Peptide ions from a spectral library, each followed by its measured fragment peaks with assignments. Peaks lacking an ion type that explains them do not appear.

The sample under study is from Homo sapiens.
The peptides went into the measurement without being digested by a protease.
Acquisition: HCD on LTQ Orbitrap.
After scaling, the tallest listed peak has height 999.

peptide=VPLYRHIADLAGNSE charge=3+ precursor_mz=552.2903
110.0709 246 Imm-H
130.0494 279 y1-H2O
136.0751 599 Imm-Y
148.0598 656 y1
169.1328 172 a2
197.1280 221 b2
217.0809 350 y2-H2O
235.0913 486 y2
533.2933 999 b9^2
589.8359 446 b10^2
625.3542 403 b11^2
653.8649 527 b12^2
710.8864 316 b13^2
754.3992 182 b14^2
766.4348 167 b6
1065.5826 176 b9
Confidence: secure, 99%

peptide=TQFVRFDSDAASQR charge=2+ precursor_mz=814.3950
175.1183 291 y1
216.0969 76 internal SQ
230.1124 371 b2
286.1497 73 y2-NH3
373.1813 91 y3-NH3
377.1801 217 b3
532.2816 999 y5
632.3495 68 b5
647.3087 51 y6
734.3397 465 y7
805.3871 176 parent-H2O^2
805.8835 284 parent-NH3^2
849.3658 137 y8
894.4418 412 b7
996.4344 274 y9
1096.5009 748 b9
1135.5055 160 y10-NH3
1167.5389 94 b10
1210.5784 56 a11
1234.5747 105 y11-NH3
1238.5726 167 b11
1307.5923 73 b12-H2O
1325.6031 82 b12
1381.6405 181 y12-NH3
1425.6663 69 a13
1453.6584 90 b13
Confidence: secure, 99%

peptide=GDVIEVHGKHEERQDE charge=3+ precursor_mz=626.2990
110.0711 129 Imm-H
173.0552 81 b2
244.1272 93 a3
272.1227 463 b3
471.6957 158 y7^2
535.9236 174 y13^3
564.2552 165 y9^2
568.9461 157 y14^3
632.7842 556 y10^2
673.3137 114 y11-H2O^2
676.2875 131 y5
682.3183 475 y11^2
737.8346 295 y12-H2O^2
746.8392 935 y12^2
803.3806 999 y13^2
805.3275 185 y6
852.9135 128 y14^2
942.3859 248 y7
1127.5022 259 y9
Confidence: secure, 99%